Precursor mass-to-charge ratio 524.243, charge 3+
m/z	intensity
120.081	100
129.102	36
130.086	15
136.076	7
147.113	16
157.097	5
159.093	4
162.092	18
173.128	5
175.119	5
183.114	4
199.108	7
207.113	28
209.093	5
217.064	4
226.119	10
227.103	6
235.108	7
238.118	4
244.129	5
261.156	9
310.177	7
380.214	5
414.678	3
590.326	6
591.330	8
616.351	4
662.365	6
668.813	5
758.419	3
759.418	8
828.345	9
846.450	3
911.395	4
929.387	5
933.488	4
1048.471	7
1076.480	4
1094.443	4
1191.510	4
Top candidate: FSPENTRDDTFNK [90%]
Mods: none
Elemental formula: C67H99N19O25
Calculated monoisotopic mass: 1569.7059 Da
Bond coverage: 3 of 12
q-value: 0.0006
Residues the ladder does not order: F1-S2, P3-F11
Peaks accounted for:
120.081	100	Imm-F
129.102	36	y1-H2O
130.086	15	y1-NH3
136.076	7	unassigned
147.113	16	y1
157.097	5	unassigned
159.093	4	unassigned
162.092	18	unassigned
173.128	5	unassigned
175.119	5	unassigned
183.114	4	unassigned
199.108	7	int PE-CO
207.113	28	a2
209.093	5	int PE-H2O
217.064	4	unassigned
226.119	10	unassigned
227.103	6	int PE
235.108	7	b2
238.118	4	unassigned
244.129	5	y2-NH3
261.156	9	y2
310.177	7	unassigned
380.214	5	unassigned
414.678	3	unassigned
590.326	6	unassigned
591.330	8	unassigned
616.351	4	unassigned
662.365	6	unassigned
668.813	5	y11++
758.419	3	unassigned
759.418	8	unassigned
828.345	9	unassigned
846.450	3	unassigned
911.395	4	unassigned
929.387	5	unassigned
933.488	4	unassigned
1048.471	7	unassigned
1076.480	4	unassigned
1094.443	4	unassigned
1191.510	4	unassigned

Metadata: Cleaved with trypsin. Instrument: Q Exactive (fragmentation by HCD).